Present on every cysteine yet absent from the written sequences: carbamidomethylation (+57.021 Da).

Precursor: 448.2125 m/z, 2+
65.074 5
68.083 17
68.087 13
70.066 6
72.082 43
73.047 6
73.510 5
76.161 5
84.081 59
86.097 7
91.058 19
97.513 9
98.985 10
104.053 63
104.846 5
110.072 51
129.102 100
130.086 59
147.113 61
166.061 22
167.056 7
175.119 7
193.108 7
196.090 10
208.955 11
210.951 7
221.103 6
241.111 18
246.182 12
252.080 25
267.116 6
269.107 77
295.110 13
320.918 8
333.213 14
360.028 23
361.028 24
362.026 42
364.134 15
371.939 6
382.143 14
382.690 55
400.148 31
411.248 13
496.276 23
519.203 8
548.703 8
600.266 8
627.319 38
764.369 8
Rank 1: MHMYSVK - 99%
Calculated mass: 894.4092 Da
Backbone bonds with an ion: 6 of 6
Measured neutral mass: 894.410 Da
Stretches of unproven order: none
Labelled peaks:
y_1-H2O	129.102
b_2	269.107
M immonium	104.053
y_1	147.113
y_1-NH3	130.086
K-NH3 immonium	84.081
y_6^2+	382.690
H immonium	110.072
V immonium	72.082
y_5	627.319
b_3	400.148
y_4	496.276
a_2	241.111
y_3	333.213
b_3-H2O	382.143
MY internal	295.110
y_2	246.182
y_6	764.369
HMYS internal	519.203
MY-CO internal	267.116

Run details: Species in the dataset: Leishmania tarentolae and Trypanosoma cruzi cruzi. The protease used was trypsin. Instrument for these spectra: Q Exactive.